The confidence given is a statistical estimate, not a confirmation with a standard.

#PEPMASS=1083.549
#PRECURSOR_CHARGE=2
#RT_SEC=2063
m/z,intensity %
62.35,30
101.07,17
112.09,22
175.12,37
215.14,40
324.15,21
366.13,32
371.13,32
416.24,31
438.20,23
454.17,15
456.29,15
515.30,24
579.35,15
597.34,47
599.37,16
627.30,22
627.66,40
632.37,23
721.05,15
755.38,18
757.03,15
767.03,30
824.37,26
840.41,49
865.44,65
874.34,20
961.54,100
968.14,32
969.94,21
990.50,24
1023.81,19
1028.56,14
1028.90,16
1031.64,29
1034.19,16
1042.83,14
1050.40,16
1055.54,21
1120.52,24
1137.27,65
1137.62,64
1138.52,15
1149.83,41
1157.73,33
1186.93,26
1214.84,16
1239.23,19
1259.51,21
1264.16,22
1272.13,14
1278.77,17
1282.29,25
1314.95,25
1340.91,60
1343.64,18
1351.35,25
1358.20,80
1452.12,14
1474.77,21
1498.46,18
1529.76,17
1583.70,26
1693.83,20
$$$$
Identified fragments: -
Matches: no confident match
Precursor neutral mass: 2165.083 Da

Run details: Proteins were subjected to digestion with trypsin. Fragmentation method: CID.